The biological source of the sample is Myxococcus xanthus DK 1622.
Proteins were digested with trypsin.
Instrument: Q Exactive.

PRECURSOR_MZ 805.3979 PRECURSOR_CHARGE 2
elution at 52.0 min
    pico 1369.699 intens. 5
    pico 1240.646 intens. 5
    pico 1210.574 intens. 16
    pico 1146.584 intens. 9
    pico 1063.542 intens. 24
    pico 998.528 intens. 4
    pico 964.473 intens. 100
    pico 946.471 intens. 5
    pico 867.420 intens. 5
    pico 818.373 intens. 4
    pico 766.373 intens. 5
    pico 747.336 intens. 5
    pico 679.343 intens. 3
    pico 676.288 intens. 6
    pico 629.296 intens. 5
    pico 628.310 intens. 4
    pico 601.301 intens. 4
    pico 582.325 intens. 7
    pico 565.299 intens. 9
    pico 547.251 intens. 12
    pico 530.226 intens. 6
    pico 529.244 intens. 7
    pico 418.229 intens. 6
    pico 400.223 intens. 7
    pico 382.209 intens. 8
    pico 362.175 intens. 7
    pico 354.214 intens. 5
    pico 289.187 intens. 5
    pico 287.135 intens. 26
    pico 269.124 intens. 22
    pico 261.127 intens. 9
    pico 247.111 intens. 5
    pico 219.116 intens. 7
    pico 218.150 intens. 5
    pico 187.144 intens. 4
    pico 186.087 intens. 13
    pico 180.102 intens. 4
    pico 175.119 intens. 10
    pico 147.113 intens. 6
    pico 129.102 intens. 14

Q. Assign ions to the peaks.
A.
* 147.11 = y1
* 218.15 = y2
* 289.19 = y3
* 418.23 = y4
* 565.30 = y5
* 679.34 = y6
* 766.37 = y7
* 867.42 = y8
* 964.47 = y9
* 1063.54 = y10
* 1210.57 = y11
* 186.09 = b2
* 287.14 = b3
* 400.22 = b4
* 547.25 = b5
* 129.10 = y1-H2O
* 946.47 = y9-H2O
* 1146.58 = y11-CH4SO
* 269.12 = b3-H2O
* 382.21 = b4-H2O
* 529.24 = b5-H2O
* 530.23 = b5-NH3
* 582.33 = b6-CH4SO
* 628.31 = b6-H2O
* 629.30 = b6-NH3
* 219.12 = internal M(ox)V-CO
* 247.11 = internal M(ox)V
* 261.13 = internal LM(ox)
* 362.18 = internal TLM(ox)

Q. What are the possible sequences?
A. {"ANTLM(ox)VPTSNFEAAK": "99%"}

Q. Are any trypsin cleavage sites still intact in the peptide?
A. No missed sites.

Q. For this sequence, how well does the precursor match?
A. The theoretical value, m/z 805.3982, yields a relative error of -0.3 ppm.